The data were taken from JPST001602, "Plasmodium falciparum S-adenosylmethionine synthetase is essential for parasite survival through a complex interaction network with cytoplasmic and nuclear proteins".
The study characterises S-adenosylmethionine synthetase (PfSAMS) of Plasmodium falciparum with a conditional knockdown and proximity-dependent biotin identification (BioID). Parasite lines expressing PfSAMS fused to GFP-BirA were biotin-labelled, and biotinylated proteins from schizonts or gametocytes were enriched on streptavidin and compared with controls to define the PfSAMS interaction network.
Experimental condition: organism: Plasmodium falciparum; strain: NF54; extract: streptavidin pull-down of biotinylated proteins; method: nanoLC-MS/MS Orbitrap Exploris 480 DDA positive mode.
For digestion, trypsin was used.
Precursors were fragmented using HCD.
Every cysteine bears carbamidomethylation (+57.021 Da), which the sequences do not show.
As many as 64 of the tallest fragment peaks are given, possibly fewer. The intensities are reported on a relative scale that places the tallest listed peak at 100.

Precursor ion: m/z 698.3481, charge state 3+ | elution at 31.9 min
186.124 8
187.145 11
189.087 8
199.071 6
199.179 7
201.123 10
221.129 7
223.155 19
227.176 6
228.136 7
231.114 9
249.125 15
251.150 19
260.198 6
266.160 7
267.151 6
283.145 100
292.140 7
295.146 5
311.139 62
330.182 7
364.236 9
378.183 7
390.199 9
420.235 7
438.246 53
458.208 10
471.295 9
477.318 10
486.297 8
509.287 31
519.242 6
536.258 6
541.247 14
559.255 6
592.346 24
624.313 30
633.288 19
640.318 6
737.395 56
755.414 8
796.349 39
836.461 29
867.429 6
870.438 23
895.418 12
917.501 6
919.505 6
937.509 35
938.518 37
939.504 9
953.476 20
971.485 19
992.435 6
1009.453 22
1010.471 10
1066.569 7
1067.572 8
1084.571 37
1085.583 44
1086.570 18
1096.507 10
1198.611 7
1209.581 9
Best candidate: HILLDYDTLNVYNENEK
ID confidence: confident, 99%
Elemental formula: C93H141N23O32 | Mass error: +5.3 ppm | Intensity explained: 38% | Bond coverage: 13 of 16 | Precursor neutral mass: 2092.022 Da
Fragment matches: 223.155 [a2], 251.150 [b2], 364.236 [b3], 390.199 [y3], 477.318 [b4], 519.242 [y4], 592.346 [b5], 633.288 [y5], 737.395 [b6-H2O], 755.414 [b6], 796.349 [y6], 870.438 [b7], 895.418 [y7], 953.476 [b8-H2O], 971.485 [b8], 992.435 [y8-NH3], 1009.453 [y8], 1084.571 [b9], 1085.583 [b9 isotope], 1198.611 [b10]
Further peaks fit a co-eluting peptide: YFFTVIDAPGHK (2+), giving 311.139 [b2], 438.246 [y4], 458.208 [b3], 509.287 [y5], 559.255 [b4], 624.313 [y6], 836.461 [y8], 937.509 [y9]